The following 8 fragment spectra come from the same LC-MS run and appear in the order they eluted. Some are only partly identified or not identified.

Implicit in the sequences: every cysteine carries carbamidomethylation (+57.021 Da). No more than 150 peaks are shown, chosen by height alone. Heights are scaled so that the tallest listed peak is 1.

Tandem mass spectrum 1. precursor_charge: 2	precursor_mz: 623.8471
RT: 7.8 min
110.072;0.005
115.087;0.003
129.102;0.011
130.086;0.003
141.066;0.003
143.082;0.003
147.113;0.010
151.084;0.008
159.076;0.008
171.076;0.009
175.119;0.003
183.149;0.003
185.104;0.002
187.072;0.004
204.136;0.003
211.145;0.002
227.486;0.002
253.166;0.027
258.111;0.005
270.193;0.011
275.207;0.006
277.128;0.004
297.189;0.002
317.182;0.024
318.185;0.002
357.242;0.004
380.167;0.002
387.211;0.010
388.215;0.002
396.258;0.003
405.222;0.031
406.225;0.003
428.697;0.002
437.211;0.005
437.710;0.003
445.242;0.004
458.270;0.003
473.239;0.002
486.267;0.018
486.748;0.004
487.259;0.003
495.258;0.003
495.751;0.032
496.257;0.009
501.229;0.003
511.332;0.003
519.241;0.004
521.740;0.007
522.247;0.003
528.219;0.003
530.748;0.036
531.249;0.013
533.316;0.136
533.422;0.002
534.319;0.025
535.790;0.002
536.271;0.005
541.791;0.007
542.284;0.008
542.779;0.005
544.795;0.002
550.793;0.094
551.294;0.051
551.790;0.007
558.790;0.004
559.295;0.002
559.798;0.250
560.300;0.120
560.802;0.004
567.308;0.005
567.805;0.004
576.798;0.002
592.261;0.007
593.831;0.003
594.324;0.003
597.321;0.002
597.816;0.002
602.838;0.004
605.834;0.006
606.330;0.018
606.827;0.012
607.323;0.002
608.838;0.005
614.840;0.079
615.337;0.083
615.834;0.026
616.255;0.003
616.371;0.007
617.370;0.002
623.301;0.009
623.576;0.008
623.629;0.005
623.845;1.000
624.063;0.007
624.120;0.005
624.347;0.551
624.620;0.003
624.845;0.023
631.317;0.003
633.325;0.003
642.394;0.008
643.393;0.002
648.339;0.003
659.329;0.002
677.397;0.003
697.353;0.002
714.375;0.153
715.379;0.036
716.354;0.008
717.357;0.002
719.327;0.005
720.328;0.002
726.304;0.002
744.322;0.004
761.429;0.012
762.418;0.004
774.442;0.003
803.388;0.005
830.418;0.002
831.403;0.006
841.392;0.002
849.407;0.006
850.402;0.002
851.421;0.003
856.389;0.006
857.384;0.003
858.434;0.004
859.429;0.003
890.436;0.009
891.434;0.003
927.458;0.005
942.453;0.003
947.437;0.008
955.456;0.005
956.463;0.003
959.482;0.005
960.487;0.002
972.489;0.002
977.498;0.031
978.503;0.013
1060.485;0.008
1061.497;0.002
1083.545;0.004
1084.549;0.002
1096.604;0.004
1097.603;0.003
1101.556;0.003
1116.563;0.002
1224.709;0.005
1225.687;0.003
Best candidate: unknown

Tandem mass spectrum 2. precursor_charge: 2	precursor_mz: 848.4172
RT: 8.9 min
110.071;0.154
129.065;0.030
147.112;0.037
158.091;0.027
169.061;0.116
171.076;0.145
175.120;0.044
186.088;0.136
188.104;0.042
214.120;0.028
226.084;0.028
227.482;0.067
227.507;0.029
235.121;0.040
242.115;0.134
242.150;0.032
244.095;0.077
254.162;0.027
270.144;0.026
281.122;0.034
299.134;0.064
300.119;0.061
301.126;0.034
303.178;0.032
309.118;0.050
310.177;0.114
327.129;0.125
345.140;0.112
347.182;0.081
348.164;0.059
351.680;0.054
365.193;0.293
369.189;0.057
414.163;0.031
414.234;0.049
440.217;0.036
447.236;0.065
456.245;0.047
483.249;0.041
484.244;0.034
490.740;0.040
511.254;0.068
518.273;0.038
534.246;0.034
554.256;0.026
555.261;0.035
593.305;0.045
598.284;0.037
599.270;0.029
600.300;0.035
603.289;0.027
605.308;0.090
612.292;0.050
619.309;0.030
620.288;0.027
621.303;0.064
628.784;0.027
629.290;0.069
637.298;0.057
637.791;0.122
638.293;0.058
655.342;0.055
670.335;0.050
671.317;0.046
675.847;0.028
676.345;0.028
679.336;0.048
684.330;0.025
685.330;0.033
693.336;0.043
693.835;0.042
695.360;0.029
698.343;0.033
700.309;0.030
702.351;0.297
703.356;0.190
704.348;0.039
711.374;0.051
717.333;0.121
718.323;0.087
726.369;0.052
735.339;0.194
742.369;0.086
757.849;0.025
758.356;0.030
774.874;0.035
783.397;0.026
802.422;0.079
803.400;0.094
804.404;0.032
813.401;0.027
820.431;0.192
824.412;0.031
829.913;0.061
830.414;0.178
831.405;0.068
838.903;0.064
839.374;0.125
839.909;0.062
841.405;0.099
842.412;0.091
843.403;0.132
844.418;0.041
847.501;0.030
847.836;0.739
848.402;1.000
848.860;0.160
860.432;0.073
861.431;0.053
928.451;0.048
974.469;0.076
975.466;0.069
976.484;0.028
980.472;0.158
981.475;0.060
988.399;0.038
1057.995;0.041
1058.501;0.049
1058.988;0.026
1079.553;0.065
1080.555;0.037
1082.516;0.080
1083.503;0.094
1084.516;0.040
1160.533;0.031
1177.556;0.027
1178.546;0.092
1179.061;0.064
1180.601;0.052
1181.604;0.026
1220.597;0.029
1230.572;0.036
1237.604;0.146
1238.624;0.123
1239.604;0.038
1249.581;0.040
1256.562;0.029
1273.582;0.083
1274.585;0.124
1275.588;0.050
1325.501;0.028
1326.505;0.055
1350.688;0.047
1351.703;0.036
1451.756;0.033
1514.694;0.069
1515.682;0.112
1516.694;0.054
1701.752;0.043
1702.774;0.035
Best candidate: ENTLGTVHTHSAHYK isolated at M+1
Certainty: 0.99
Monoisotopic mass: 1693.8172 Da; Bond coverage: 14 of 14; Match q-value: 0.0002
Peak labels: 980.472 is y_8, 110.071 is imm. H, 1237.604 is y_11, 843.403 is y_7, 327.129 is b_3-H2O, 310.177 is y_2, 345.140 is b_3, 605.308 is y_5, 742.369 is y_6, 244.095 is b_2, 1079.553 is y_9, 447.236 is y_3, 838.903 is p-H2O^2, 981.475 is y_8 iso1, 726.369 is y_13^2, 1180.601 is y_10, 1350.688 is y_12, 693.336 is b_13^2, 693.835 is b_13^2 iso1, 490.740 is y_8^2, 518.273 is y_4, 1080.555 is y_9 iso1, 147.112 is y_1, 598.284 is b_6-H2O, 440.217 is b_4-H2O, 1230.572 is b_12-H2O, 774.874 is b_14^2, 1451.756 is y_13, 698.343 is b_7-NH3, 1160.533 is b_11-NH3, 619.309 is y_11^2, 1220.597 is y_11-NH3, 599.270 is b_6-NH3, 676.345 is y_12^2 iso1, 226.084 is b_2-H2O, 675.847 is y_12^2, 1177.556 is b_11, 783.397 is y_14^2, 1181.604 is y_10 iso1, 684.330 is b_13-H2O^2

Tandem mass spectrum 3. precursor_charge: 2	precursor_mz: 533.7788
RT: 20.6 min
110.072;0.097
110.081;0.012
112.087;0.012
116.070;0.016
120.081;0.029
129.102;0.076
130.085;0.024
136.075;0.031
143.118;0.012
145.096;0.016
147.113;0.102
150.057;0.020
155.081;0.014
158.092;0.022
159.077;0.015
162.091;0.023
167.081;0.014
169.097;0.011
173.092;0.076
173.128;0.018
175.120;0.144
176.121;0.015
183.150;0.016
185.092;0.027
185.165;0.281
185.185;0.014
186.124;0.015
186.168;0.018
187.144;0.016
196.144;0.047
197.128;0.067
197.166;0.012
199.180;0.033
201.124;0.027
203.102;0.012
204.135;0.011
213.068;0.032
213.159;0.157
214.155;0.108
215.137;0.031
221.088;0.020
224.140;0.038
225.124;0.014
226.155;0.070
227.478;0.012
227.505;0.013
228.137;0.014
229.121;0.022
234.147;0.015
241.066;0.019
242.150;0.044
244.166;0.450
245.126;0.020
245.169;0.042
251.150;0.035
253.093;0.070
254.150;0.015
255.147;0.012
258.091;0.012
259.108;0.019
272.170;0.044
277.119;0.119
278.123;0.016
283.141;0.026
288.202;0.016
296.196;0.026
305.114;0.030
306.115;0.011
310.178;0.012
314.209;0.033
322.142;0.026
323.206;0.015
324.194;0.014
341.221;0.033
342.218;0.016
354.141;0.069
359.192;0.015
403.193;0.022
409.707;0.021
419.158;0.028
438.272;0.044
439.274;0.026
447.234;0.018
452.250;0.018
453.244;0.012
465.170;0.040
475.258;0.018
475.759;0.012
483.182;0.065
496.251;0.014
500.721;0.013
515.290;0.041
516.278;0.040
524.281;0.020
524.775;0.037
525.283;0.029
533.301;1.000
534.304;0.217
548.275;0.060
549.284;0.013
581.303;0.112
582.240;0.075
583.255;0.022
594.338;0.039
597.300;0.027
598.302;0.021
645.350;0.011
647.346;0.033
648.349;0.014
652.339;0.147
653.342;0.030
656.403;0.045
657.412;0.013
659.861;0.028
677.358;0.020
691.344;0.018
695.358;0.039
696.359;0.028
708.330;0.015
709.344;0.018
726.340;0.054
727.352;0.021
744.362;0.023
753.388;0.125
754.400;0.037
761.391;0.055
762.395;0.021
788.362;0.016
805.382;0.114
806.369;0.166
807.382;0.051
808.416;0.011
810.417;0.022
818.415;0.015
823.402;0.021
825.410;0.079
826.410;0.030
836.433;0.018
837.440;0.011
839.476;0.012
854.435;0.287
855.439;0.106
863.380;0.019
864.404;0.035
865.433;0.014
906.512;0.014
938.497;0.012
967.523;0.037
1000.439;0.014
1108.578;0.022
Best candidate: QLVETHDPK
Certainty: 0.99
Monoisotopic mass: 1065.5455 Da; Bond coverage: 8 of 8; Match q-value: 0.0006; Source protein: Alpha-2-macroglobulin like 1 (A2ML1, F1MB32)
Peak labels: 244.166 is y_2, 806.369 is b_7-NH3, 805.382 is b_7-H2O, 214.155 is a_2, 147.113 is y_1, 110.072 is imm. H, 825.410 is y_7, 129.102 is y_1-H2O, 226.155 is y_2-H2O, 354.141 is internal-THD, 483.182 is internal-ETHD, 726.340 is y_6, 242.150 is b_2, 245.169 is y_2 iso1, 224.140 is b_2-H2O, 524.775 is p-H2O^2, 341.221 is b_3, 826.410 is y_7 iso1, 597.300 is y_5, 130.085 is y_1-NH3, 403.193 is b_7-H2O^2, 823.402 is b_7, 598.302 is y_5 iso1, 691.344 is b_6-NH3, 452.250 is b_4-H2O, 323.206 is b_3-H2O, 359.192 is y_3, 708.330 is y_6-H2O, 496.251 is y_4, 324.194 is b_3-NH3, 225.124 is b_2-NH3, 938.497 is y_8

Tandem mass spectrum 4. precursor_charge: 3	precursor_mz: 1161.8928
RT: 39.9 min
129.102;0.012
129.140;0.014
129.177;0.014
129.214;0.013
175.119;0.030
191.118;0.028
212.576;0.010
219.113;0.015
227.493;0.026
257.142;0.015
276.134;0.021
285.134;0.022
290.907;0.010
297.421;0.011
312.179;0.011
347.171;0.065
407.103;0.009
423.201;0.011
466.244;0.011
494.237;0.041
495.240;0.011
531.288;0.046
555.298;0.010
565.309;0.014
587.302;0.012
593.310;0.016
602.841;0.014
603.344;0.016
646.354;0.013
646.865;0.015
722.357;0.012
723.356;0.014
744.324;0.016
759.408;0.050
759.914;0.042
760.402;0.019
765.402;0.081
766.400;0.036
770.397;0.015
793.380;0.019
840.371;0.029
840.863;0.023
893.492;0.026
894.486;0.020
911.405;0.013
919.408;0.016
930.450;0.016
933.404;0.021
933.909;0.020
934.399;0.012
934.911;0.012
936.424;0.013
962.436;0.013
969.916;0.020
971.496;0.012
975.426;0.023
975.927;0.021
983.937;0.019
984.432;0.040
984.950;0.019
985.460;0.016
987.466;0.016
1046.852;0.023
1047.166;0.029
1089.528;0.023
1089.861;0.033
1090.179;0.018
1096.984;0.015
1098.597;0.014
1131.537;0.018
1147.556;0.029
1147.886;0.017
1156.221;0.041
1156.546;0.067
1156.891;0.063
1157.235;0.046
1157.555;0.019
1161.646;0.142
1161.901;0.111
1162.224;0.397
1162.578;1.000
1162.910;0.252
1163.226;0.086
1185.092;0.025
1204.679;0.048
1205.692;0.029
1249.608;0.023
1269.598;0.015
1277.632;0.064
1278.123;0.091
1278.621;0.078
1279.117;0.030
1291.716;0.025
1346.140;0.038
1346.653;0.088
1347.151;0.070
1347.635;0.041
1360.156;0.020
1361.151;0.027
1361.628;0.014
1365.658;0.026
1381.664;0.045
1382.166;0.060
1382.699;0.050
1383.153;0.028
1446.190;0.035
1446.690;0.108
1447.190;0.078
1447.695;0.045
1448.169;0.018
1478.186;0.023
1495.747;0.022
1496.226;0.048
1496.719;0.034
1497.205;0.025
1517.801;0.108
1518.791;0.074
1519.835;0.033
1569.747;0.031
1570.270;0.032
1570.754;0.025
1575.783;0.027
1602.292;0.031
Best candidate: AFQFVEAHGEVCPANWTPESPTIKPHPTASR, carrying a sodium ion in place of a proton (+21.982 Da) at an undetermined site
Certainty: 0.90
Source protein: Thioredoxin-dependent peroxide reductase, mitochondrial (PRDX3, P35705)
Peak labels: 1446.690 is y_26^2 iso1, 1517.801 is y_14, 1278.123 is y_23^2 iso1, 1346.653 is y_24^2 iso1, 765.402 is y_7, 1278.621 is y_23^2 iso2, 1447.190 is y_26^2 iso2, 1347.151 is y_24^2 iso2, 1156.546 is p-NH3^3 iso1, 347.171 is b_3, 1277.632 is y_23^2, 1156.891 is p-NH3^3 iso2, 1382.166 is y_25^2 iso1, 759.408 is y_14^2, 1204.679 is y_11, 531.288 is y_5, 1157.235 is p-NH3^3 iso3, 1447.695 is y_26^2 iso3, 1381.664 is y_25^2, 759.914 is y_14^2 iso1, 494.237 is b_4, 1156.221 is p-NH3^3, 984.432 is b_17^2 iso1, 1346.140 is y_24^2, 766.400 is y_7 iso1, 1446.190 is y_26^2, 175.119 is y_1, 1279.117 is y_23^2 iso3, 840.371 is b_15^2, 1205.692 is y_11 iso1, 191.118 is a_2, 893.492 is y_8, 1291.716 is y_12, 975.426 is b_17-NH3^2, 975.927 is b_17-NH3^2 iso1, 276.134 is internal-FQ, 933.404 is b_16^2, 1360.156 is b_24^2, 933.909 is b_16^2 iso1, 983.937 is b_17^2, 793.380 is b_7, 930.450 is b_8, 603.344 is y_11^2 iso1, 987.466 is b_9, 593.310 is b_5, 257.142 is y_5-H2O^2, 1096.984 is b_19^2, 219.113 is b_2, 565.309 is a_5, 602.841 is y_11^2, 646.354 is y_12^2, 722.357 is b_6, 423.201 is internal-FQF, 495.240 is b_4 iso1, 466.244 is a_4

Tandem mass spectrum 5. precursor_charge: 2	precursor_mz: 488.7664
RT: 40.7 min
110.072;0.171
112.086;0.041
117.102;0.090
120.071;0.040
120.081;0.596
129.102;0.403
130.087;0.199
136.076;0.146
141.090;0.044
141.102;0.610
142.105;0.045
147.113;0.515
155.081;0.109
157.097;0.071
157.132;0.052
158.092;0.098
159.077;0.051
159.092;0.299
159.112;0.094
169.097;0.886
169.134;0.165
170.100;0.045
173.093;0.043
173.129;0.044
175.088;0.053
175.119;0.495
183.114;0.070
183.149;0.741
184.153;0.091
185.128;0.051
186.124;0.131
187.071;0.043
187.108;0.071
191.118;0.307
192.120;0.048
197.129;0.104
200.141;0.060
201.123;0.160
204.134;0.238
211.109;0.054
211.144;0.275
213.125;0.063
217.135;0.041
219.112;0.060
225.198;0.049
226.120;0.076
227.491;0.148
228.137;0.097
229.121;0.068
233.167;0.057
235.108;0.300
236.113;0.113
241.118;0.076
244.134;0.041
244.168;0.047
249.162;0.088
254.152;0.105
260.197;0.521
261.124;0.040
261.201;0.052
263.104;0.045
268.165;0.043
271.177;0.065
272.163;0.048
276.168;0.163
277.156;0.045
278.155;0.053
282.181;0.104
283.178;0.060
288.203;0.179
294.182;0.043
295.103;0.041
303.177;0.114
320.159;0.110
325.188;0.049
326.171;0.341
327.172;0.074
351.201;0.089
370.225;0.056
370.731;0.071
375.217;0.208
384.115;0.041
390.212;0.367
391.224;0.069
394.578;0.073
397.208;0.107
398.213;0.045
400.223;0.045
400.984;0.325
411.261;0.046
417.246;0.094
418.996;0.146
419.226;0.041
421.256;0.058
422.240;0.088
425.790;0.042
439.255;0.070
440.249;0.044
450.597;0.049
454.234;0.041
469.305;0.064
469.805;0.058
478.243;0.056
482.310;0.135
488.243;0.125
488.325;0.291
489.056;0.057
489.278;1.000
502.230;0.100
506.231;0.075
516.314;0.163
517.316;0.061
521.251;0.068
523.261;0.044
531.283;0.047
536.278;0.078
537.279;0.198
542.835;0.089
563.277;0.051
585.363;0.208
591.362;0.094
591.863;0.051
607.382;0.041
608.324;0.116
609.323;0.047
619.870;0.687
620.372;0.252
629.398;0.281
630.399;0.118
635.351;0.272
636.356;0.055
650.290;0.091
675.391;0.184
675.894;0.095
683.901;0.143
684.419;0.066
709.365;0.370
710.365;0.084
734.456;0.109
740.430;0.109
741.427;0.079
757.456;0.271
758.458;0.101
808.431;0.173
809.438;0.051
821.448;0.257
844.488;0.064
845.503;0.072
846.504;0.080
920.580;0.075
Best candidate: [+26.0157]-AAVTAFWGK
Certainty: 0.85
Other candidates: something else [0.15]
Monoisotopic mass: 975.5178 Da; Bond coverage: 7 of 8; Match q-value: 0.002; Source protein: Hemoglobin subunit beta (HBB, P02070)
Peak labels: 169.097 is b_2, 141.102 is a_2, 120.081 is imm. F, 147.113 is y_1, 129.102 is y_1-H2O, 709.365 is y_6, 390.212 is y_3, 159.092 is imm. W, 204.134 is y_2, 130.087 is y_1-NH3, 537.279 is y_4, 808.431 is y_7, 186.124 is y_2-H2O, 608.324 is y_5, 320.159 is internal-TAF, 351.201 is b_4-H2O, 422.240 is b_5-H2O, 710.365 is y_6 iso1, 187.108 is y_2-NH3, 809.438 is y_7 iso1, 609.323 is y_5 iso1, 170.100 is b_2 iso1, 142.105 is a_2 iso1, 440.249 is b_5, 268.165 is b_3, 419.226 is internal-VTAF

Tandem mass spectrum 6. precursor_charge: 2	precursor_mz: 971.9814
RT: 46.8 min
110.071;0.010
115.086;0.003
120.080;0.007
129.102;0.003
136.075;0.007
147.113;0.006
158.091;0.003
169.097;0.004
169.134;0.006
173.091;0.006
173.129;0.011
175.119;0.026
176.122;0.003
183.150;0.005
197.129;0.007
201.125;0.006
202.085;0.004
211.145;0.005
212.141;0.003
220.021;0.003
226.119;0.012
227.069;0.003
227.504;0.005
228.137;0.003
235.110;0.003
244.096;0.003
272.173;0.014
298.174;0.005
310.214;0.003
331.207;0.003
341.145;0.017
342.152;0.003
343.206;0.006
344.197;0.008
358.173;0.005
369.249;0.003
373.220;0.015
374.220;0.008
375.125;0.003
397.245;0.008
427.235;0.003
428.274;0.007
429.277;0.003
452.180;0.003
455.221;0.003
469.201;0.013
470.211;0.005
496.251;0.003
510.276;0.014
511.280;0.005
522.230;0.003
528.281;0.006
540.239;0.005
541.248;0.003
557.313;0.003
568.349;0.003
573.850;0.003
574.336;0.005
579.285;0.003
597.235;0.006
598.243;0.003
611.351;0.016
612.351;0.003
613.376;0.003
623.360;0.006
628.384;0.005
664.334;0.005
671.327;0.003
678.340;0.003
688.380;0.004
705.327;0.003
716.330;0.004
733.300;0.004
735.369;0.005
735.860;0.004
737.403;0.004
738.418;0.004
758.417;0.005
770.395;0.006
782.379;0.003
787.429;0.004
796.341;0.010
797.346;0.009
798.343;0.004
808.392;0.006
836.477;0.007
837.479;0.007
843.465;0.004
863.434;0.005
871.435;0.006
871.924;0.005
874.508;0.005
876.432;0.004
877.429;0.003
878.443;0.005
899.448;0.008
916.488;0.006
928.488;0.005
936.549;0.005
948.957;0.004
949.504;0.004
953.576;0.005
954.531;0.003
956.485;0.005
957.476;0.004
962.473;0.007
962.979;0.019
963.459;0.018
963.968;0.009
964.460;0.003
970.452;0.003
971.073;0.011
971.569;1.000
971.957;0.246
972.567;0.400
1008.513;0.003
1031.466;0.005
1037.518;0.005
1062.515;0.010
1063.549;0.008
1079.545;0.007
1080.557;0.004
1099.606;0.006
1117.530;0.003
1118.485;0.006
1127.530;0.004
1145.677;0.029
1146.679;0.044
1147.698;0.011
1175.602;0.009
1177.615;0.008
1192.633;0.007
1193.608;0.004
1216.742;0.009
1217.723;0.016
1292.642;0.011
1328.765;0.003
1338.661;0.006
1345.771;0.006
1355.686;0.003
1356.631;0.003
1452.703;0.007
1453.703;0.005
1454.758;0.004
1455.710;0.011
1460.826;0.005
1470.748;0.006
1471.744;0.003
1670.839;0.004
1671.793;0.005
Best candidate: SLNSANYLYEVMERPR isolated at M+1
Certainty: 0.99
Monoisotopic mass: 1940.9414 Da; Bond coverage: 11 of 15; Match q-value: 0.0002; Source protein: Chondroitin sulfate proteoglycan 4 (CSPG4, F1MY84)
Peak labels: 175.119 is y_1, 962.979 is p-NH3^2, 272.173 is y_2, 173.129 is a_2, 1062.515 is y_8-NH3, 1175.602 is y_9-NH3, 899.448 is y_7-NH3, 1079.545 is y_8, 1452.703 is y_11-NH3, 136.075 is imm. Y, 962.473 is p-H2O^2, 1192.633 is y_9, 428.274 is y_3, 871.435 is y_14^2, 770.395 is y_6-NH3, 201.125 is b_2, 916.488 is y_7, 1338.661 is y_10-NH3, 1453.703 is y_11-NH3 iso1, 863.434 is b_8, 735.369 is y_11^2, 787.429 is y_6, 1080.557 is y_8 iso1, 678.340 is y_10^2, 671.327 is y_5-NH3, 455.221 is b_5-H2O, 1355.686 is y_10, 557.313 is y_4, 158.091 is y_1-NH3, 429.277 is y_3 iso1, 176.122 is y_1 iso1

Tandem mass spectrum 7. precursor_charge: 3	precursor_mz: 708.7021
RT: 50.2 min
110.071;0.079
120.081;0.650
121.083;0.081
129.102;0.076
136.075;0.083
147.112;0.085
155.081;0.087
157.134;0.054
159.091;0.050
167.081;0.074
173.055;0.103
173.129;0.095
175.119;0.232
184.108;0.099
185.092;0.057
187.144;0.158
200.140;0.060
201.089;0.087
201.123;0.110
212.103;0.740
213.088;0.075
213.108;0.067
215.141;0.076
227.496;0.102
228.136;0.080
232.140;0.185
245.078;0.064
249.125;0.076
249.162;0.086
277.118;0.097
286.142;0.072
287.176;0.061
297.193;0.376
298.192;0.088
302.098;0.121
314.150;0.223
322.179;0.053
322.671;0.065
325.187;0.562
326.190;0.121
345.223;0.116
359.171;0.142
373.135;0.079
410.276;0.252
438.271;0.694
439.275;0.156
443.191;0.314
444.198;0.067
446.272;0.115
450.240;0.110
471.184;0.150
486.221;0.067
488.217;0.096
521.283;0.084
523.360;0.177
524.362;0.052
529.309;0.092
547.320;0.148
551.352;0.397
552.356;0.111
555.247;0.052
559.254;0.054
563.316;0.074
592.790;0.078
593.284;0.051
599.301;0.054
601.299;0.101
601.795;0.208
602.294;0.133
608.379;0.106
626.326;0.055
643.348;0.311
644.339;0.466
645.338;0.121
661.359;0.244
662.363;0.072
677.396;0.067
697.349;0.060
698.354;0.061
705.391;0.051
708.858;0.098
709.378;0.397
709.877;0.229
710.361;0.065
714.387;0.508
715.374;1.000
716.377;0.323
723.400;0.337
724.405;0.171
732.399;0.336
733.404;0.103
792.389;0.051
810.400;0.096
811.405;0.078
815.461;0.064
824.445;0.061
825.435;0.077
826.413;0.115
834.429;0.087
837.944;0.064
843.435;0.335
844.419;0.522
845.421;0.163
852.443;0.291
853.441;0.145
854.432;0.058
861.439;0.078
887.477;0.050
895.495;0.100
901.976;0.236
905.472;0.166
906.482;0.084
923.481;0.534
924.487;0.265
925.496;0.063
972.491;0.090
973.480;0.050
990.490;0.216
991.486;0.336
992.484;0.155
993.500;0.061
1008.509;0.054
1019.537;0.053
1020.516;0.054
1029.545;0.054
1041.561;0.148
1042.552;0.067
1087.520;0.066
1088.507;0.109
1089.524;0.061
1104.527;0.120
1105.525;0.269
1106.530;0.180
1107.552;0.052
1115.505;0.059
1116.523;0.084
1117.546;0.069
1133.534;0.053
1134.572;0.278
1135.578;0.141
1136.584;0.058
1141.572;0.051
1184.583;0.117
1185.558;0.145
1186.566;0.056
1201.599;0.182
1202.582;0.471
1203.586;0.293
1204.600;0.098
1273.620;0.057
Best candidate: no reliable match

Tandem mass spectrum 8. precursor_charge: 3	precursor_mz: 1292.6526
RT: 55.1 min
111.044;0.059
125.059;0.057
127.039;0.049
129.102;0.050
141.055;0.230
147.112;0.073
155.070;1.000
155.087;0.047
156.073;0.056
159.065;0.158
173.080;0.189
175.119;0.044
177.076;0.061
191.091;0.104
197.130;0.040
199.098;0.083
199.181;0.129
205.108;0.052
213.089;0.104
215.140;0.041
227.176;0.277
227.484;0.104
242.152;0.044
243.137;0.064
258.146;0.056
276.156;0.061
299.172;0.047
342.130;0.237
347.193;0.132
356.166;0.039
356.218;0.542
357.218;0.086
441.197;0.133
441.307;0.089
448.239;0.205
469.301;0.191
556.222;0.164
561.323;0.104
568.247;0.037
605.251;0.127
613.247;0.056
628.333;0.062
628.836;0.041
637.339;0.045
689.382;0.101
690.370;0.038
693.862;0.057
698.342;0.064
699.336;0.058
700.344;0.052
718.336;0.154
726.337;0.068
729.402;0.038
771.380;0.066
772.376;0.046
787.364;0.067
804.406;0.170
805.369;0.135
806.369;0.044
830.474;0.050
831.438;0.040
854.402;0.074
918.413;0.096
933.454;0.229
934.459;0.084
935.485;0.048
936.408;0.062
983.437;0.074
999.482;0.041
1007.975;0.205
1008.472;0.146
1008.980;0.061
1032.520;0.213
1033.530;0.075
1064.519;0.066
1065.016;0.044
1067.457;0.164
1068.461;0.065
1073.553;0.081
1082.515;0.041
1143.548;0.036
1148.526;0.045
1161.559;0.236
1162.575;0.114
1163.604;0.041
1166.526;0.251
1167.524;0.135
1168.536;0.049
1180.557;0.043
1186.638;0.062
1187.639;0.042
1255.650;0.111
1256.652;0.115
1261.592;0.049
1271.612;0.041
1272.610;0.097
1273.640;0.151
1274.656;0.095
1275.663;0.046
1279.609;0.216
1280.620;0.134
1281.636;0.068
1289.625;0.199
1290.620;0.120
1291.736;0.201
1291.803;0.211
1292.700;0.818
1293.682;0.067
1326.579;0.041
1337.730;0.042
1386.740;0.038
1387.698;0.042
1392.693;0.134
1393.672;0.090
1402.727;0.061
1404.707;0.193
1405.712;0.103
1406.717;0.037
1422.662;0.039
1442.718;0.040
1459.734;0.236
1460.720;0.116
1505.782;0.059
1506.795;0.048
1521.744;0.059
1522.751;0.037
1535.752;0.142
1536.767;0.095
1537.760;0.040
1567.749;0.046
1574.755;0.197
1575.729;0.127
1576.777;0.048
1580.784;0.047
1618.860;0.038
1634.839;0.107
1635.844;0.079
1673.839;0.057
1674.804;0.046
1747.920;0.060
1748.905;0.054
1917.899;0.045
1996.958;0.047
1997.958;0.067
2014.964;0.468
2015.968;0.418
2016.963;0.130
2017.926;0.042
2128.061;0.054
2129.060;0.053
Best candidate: ILEIPYTGGELSMMVLLPDEVDGLQEVEDQLTAEK isolated at M+1
Certainty: 0.99
Monoisotopic mass: 3873.9155 Da; Bond coverage: 27 of 34; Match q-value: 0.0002; Source protein: LOC511106 protein (LOC511106, A8E4Q3)
Peak labels: 356.218 is b_3, 2014.964 is y_18, 2015.968 is y_18 iso1, 227.176 is b_2, 342.130 is internal-PDE, 1161.559 is y_10, 1459.734 is y_13, 933.454 is y_8, 1032.520 is y_9, 1007.975 is y_18^2, 448.239 is y_4, 1289.625 is y_11, 1574.755 is y_14, 1404.707 is b_13, 469.301 is b_4, 804.406 is y_7, 556.222 is internal-PDEVD, 1008.472 is y_18^2 iso1, 1535.752 is b_14, 1392.693 is y_25-H2O^2, 441.197 is internal-PDEV, 347.193 is y_3, 2016.963 is y_18 iso2, 199.181 is a_2, 1290.620 is y_11 iso1, 1256.652 is b_12-H2O iso1, 1255.650 is b_12-H2O, 1634.839 is b_15, 213.089 is internal-PD, 561.323 is y_5, 1405.712 is b_13 iso1, 689.382 is y_6, 1272.610 is y_11-NH3, 1536.767 is b_14 iso1, 441.307 is a_4, 357.218 is b_3 iso1, 934.459 is y_8 iso1, 1073.553 is b_10, 1635.844 is b_15 iso1, 1033.530 is y_9 iso1, 147.112 is y_1, 1997.958 is y_18-H2O iso1, 1064.519 is y_19^2, 1186.638 is b_11, 276.156 is y_2, 1008.980 is y_18^2 iso2, 1402.727 is y_12, 1747.920 is b_16, 1673.839 is y_15, 258.146 is y_2-H2O, 613.247 is internal-PDEVDG, 2128.061 is y_19, 2129.060 is y_19 iso1, 129.102 is y_1-H2O, 830.474 is b_7, 1996.958 is y_18-H2O, 299.172 is internal-GLQ, 1917.899 is y_17, 1065.016 is y_19^2 iso1, 242.152 is internal-LQ, 1187.639 is b_11 iso1, 215.140 is internal-LT, 1271.612 is y_11-H2O, 1537.760 is b_14 iso2, 197.130 is internal-LT-H2O, 1442.718 is y_13-NH3, 1406.717 is b_13 iso2, 1143.548 is y_10-H2O

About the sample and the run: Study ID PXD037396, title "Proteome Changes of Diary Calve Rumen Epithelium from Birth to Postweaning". Derived from Bos taurus. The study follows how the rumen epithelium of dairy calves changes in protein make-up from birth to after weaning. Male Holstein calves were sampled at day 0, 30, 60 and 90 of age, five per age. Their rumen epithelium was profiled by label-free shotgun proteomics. Experimental condition: strain: Holstein; material: rumen epithelium. enzyme=trypsin. The mass spectrometer used was Q Exactive HF, with HCD as the fragmentation method.